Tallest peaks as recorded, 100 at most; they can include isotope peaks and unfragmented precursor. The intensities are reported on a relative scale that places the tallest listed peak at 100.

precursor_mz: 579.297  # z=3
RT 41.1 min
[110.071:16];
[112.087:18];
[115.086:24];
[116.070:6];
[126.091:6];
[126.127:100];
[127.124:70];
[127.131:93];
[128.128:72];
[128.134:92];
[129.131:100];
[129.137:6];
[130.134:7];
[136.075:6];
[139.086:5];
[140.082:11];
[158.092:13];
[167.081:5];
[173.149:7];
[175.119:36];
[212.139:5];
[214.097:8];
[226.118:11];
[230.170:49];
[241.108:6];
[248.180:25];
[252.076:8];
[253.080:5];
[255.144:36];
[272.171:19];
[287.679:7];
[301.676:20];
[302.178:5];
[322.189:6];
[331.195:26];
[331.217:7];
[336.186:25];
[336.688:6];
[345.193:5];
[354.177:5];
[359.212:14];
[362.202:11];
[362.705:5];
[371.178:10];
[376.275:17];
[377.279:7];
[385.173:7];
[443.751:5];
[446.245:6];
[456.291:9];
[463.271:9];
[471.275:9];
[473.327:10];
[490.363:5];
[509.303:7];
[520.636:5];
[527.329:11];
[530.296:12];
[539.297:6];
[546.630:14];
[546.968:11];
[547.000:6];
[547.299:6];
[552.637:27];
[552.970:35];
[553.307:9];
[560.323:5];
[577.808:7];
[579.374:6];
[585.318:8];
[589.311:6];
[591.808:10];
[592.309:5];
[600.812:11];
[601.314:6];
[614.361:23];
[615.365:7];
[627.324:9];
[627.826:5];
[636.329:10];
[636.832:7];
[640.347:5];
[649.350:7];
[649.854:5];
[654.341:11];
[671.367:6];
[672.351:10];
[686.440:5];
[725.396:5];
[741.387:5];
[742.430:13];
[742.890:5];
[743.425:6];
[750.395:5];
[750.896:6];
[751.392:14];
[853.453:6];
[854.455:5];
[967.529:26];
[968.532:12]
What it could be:
#1 (+229.16)-ESRS(+79.97)PQQSAALPR (high, 99%)
Formula: C66[13C]4H120N22[15N]O26P | Calculated mass: 1734.8617 Da | Share of listed intensity explained: 65% | Bonds covered: 9 of 12 | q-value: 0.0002
Fragment ions: 112.087 (immonium R-NH3); 126.127 (tag reporter); 127.124 (tag reporter); 127.131 (tag reporter); 128.128 (tag reporter); 128.134 (tag reporter); 129.131 (tag reporter); 129.137 (tag reporter); 130.134 (tag reporter); 158.092 (y1-NH3); 175.119 (y1); 230.170 (intact tag); 255.144 (y2-NH3); 272.171 (y2); 301.676 (b3++); 302.178 (b3++ isotope); 331.217 (a1); 336.186 (b4-H3PO4++); 336.688 (b4-H3PO4++ isotope); 354.177 (internal PQQ); 359.212 (b1); 385.173 (b4++); 446.245 (b2); 456.291 (y4); 527.329 (y5); 546.630 (precursor-H3PO4+++); 546.968 (precursor-H3PO4+++ isotope); 547.299 (precursor-H3PO4+++ 2nd isotope); 585.318 (b3-NH3); 591.808 (b9-H3PO4++); 592.309 (b9-H3PO4++ isotope); 614.361 (y6); 615.365 (y6 isotope); 627.324 (b10-H3PO4++); 627.826 (b10-H3PO4++ isotope); 640.347 (y12-H3PO4++); 671.367 (b4-H3PO4); 725.396 (y7-NH3); 853.453 (y8-NH3); 854.455 (y8-NH3 isotope); 967.529 (y9); 968.532 (y9 isotope)

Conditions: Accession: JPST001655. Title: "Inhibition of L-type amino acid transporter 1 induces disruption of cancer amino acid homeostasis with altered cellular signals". The sample comes from Homo sapiens. Tryptic phosphopeptides enriched by Fe(III)-IMAC, TMT 10-plex labeled, mixed, high pH C18 fractionated; nano LC-MS/MS on Q Exactive, MS2-based TMT quantitation. The sample: material: biliary tract cancer cells; strain: KKU-100; time: 15 min; extract: Fe(III)-IMAC phosphopeptide enrichment. For digestion, trypsin was used. MS used: Q Exactive.